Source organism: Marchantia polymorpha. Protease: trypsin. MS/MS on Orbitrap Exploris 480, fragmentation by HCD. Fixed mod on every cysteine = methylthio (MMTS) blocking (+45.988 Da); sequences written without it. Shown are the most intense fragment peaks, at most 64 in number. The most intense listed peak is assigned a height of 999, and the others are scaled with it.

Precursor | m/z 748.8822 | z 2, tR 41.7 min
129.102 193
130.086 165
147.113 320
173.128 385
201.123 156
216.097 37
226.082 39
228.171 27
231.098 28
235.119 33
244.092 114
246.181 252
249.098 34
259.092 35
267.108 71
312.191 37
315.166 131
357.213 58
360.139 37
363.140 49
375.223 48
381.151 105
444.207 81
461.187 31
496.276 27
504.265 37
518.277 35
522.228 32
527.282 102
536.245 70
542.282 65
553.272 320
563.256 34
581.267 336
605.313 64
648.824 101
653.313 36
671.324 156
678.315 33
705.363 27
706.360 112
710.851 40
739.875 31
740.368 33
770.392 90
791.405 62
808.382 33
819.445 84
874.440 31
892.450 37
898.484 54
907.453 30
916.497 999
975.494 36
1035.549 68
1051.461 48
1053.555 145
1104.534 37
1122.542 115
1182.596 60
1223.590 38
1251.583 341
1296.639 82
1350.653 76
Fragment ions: 147.11 y1 | 246.18 y2 | 375.22 y3 | 504.27 y4 | 605.31 y5 | 706.36 y6 | 819.45 y7 | 916.50 y8 | 1053.56 y9 | 527.28 y9²⁺ | 1182.60 y10 | 1296.64 y11 | 648.82 y11²⁺ | 705.36 y12²⁺ | 201.12 b2 | 315.17 b3 | 444.21 b4 | 581.27 b5 | 678.32 b6 | 791.41 b7 | 892.45 b8 | 1122.54 b10 | 1251.58 b11 | 1350.65 b12 | 129.10 y1-H2O | 130.09 y1-NH3 | 228.17 y2-H2O | 357.21 y3-H2O | 898.48 y8-H2O | 1035.55 y9-H2O | 518.28 y9-H2O²⁺ | 563.26 b5-H2O | 874.44 b8-H2O | 975.49 b9-H2O | 1104.53 b10-H2O | 173.13 a2 | 553.27 a5 | 1223.59 a11 | 739.88 precursor-H2O²⁺ | 740.37 precursor-NH3²⁺ | 216.10 NE-CO internal | 226.08 NE-H2O internal | 231.10 TE internal | 235.12 HP internal | 244.09 NE internal | 249.10 EH-H2O internal | 259.09 EE internal | 267.11 EH internal | 312.19 PLT internal | 360.14 TEE internal | 363.14 NEH-H2O internal | 381.15 NEH internal | 461.19 TTEE internal | 542.28 PLTTE internal | 671.32 PLTTEE internal
Peptide call: SINEHPLTTEEVK - 0.99
Modified residues: none
Elemental formula: C64H105N17O24
Monoisotopic mass: 1495.7518 Da
Cleavages seen: 12 of 12
From protein: Putative rRNA methyltransferase (AXG93_1774s1070, A0A176W1Q6)
Position in protein: 311-323
Observed mass: 1495.750 Da
Order not fixed by the main ion series: none